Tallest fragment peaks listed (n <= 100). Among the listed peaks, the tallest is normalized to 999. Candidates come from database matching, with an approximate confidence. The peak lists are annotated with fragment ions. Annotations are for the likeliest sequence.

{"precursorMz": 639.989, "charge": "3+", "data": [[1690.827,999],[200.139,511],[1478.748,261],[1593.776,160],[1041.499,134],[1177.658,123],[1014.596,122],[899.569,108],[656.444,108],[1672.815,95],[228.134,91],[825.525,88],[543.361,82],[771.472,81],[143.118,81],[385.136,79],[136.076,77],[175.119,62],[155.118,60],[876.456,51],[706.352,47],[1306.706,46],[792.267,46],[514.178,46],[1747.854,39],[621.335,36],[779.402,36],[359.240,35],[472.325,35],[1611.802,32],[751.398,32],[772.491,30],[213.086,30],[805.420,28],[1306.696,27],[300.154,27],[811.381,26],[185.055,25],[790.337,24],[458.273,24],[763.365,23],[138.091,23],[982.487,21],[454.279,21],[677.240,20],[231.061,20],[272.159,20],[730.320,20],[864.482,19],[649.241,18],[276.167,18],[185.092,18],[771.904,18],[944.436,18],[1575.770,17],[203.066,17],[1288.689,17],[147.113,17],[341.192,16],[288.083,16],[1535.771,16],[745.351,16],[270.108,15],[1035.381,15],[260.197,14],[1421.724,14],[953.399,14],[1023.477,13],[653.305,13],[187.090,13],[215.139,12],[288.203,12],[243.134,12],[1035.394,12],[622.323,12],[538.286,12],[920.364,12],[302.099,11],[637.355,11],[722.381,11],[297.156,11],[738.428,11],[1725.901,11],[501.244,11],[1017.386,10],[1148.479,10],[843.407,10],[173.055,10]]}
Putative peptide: no confident match

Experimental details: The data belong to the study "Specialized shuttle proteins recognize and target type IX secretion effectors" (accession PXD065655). The sample material stems from Flavobacterium johnsoniae. Recorded for this sample: strain: CJ1827 (streptomycin-resistant derivative of ATCC 17061); material: cell lysate; medium: Casitone Yeast Extract (CYE); extract: anti-GFP co-immunoprecipitation after DSSO cross-linking. The proteins underwent trypsin digestion. Instrument used: Q Exactive Plus. These are deconvoluted peaks, so an ion of higher charge, the precursor included, can appear at its 1+ m/z.